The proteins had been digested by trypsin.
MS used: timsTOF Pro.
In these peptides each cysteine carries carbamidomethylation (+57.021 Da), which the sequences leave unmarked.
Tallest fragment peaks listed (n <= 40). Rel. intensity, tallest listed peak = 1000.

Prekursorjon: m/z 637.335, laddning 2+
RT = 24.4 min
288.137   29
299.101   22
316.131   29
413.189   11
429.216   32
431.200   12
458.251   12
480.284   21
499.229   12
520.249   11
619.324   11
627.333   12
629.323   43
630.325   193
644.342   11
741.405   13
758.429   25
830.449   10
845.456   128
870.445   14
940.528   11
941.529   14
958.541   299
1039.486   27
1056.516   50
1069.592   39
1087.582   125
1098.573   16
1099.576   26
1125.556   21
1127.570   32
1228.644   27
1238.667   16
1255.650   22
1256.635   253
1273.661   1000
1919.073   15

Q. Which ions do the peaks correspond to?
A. [(630.325, "y5"), (758.429, "y6"), (845.456, "y7"), (958.541, "y8"), (1087.582, "y9"), (316.131, "b2"), (429.216, "b3"), (644.342, "b5"), (741.405, "b6"), (1056.516, "b8"), (1127.570, "b9"), (940.528, "y8-H2O"), (941.529, "y8-NH3"), (1069.592, "y9-H2O"), (1039.486, "b8-NH3"), (520.249, "b8-NH3 2+"), (288.137, "a2"), (1273.661, "p")]

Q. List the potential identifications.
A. WELSKPWEAK
Conf.: 99%

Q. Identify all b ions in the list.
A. b2, b3, b5, b6, b8 and b9.